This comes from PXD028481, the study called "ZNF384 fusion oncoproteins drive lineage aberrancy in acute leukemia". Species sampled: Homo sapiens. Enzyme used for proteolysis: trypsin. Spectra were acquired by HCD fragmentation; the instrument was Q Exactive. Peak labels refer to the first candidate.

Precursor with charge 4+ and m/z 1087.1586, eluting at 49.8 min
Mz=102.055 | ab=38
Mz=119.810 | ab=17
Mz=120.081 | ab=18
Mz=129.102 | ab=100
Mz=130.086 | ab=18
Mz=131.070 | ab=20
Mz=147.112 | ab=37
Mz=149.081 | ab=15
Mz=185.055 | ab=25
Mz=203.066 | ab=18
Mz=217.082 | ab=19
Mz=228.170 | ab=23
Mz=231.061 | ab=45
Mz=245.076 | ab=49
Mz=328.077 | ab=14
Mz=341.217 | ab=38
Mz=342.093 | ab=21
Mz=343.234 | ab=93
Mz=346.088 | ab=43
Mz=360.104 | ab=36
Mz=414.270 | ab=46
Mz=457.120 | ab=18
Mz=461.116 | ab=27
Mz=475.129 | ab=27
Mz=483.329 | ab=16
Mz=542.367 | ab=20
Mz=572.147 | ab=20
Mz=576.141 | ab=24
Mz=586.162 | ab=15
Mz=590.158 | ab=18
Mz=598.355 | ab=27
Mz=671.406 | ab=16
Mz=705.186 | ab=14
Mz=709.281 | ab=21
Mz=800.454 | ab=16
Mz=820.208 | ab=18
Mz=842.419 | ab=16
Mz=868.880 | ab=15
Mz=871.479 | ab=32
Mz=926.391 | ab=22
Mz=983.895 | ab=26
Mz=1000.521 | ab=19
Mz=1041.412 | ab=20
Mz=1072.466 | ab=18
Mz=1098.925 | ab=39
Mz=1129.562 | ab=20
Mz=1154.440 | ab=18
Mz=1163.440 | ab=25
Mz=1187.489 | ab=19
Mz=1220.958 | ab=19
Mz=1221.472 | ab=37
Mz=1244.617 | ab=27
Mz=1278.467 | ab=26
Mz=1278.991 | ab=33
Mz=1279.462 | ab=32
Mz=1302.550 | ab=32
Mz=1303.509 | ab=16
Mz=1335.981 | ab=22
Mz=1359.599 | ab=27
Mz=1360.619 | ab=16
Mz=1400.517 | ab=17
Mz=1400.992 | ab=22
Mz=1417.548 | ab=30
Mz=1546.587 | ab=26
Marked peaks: 147.11: y1; 343.23: y3; 414.27: y4; 542.37: y5; 671.41: y6; 800.45: y7; 871.48: y8; 1000.52: y9; 1129.56: y10; 1244.62: y11; 1359.60: y12; 868.88: y15^2; 926.39: y16^2; 983.90: y17^2; 1041.41: y18^2; 1098.93: y19^2; 1163.44: y20^2; 1220.96: y21^2; 1278.47: y22^2; 1335.98: y23^2; 1400.52: y24^2; 228.17: b2; 483.33: b5; 598.36: b6; 842.42: b8; 1072.47: b10; 1187.49: b11; 1302.55: b12; 1417.55: b13; 709.28: b13^2; 1546.59: b14; 129.10: y1-18; 130.09: y1-17; 1154.44: y20-18^2; 203.07: int. DD-28; 217.08: int. DE-28; 231.06: int. DD; 245.08: int. DE; 342.09: int. DED-18; 346.09: int. DDD; 360.10: int. DED; 461.12: int. DDDD; 475.13: int. DEDD; 102.06: imm E; 120.08: imm F
Match: VKLAADEDDDDDDEEDDDEDDDDDDFDDEEAEEKAPVK, 0.99
Chemical formula: C172H249N41O91
Explained intensity: 76%
From protein: Nucleophosmin (NPM1, P06748)
Residues: 156-193
Species: Homo sapiens
Measured neutral mass: 4344.605 Da
Order not fixed by the main ion series: V1-K2, L3-A5, E7-D8, D24-F26, P36-V37